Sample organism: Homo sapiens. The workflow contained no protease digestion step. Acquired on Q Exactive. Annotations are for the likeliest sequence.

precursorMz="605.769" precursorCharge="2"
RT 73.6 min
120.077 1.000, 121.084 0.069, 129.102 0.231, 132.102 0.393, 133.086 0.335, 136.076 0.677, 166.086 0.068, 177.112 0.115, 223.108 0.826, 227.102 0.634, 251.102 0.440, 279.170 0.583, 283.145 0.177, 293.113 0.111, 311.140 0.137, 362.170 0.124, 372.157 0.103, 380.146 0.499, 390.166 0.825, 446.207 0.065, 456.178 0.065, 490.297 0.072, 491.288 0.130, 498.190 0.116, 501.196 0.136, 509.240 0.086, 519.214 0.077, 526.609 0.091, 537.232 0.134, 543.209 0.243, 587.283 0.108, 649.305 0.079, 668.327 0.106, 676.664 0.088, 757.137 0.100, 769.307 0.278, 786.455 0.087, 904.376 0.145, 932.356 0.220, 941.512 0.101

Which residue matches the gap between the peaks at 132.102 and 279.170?
With a residue mass of 147.068, phenylalanine (F) matches the gap of 147.068.

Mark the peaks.
132.102 y1+, 136.076 immonium Y, 223.108 a2+, 227.102 int PE, 251.102 b2+, 279.170 y2+, 283.145 int YF-CO, 293.113 int YE, 311.140 int YF, 372.157 int EYP-H2O, 380.146 b3+, 390.166 int EYP, 456.178 int YEY, 537.232 int PEYF, 543.209 b4+, 668.327 y5+, 769.307 b6+, 904.376 a7+, 932.356 b7+

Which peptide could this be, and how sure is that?
SYEYPEYFL
Confidence: very strong, 99%
Competing matches: none